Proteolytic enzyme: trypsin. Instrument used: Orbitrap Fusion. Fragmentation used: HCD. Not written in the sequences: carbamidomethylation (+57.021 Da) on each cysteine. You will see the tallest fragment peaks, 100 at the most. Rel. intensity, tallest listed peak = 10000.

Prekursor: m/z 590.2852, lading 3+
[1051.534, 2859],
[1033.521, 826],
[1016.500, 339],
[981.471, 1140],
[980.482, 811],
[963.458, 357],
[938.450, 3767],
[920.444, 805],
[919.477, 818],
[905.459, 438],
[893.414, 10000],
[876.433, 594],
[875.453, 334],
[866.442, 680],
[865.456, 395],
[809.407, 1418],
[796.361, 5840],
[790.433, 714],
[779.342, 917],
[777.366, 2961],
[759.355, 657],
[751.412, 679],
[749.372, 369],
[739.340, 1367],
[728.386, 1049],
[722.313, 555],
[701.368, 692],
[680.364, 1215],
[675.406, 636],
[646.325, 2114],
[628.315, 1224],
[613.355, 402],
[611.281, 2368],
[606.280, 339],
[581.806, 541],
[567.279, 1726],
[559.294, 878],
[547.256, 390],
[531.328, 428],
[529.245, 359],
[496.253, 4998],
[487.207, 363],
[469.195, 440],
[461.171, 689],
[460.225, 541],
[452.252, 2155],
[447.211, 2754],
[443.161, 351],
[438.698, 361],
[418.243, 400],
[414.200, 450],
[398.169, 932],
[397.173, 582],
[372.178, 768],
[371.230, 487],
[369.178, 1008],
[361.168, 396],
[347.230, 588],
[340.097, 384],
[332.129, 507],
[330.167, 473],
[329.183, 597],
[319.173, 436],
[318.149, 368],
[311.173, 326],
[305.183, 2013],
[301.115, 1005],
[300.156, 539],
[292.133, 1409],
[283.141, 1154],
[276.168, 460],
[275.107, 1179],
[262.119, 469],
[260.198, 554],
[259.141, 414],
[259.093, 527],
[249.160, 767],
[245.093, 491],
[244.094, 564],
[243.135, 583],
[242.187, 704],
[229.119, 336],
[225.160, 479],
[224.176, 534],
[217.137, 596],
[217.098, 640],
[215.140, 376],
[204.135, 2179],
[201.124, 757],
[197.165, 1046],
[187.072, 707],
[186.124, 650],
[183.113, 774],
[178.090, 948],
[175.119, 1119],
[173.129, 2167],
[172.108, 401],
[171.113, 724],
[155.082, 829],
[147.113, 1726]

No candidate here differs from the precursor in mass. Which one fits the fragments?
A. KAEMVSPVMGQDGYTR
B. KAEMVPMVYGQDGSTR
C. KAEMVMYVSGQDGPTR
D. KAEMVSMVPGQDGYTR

KAEMVSMVPGQDGYTR, listed as D. b and y ions matched to peaks: 10 for A, 5 for B, 5 for C and 14 for D.

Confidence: very strong, 99%
Marked peaks: y8 893.414, y7 796.361, y4 496.253, b7 777.366, y8(2+) 447.211, y5 611.281, b6 646.325, y6 739.340, b6-H2O 628.315, internal PGQ 283.141, y1 175.119, internal GQD 301.115, internal PGQD 398.169, y7-NH3 779.342, b5 559.294, internal PG 155.082, b2-NH3 183.113, b7-H2O 759.355, b3 329.183, b8 876.433, internal QD 244.094, y6-NH3 722.313, b4 460.225, internal AEM 332.129, y2 276.168, y2-NH3 259.141, y6-H2O(2+) 361.168, a7 749.372, internal MVS 318.149, y8-NH3(2+) 438.698, b3-H2O 311.173
Likely interfering peptide: KLEEIDFTGK/2 at m/z 590.32, with y1 147.113, y2 204.135, b2 242.187, y3 305.183, b3 371.230, y4 452.252, y5 567.279, b5 613.355, y6 680.364, b6 728.386, y7 809.407, b7 875.453, y8 938.450, b9 1033.521, y9 1051.534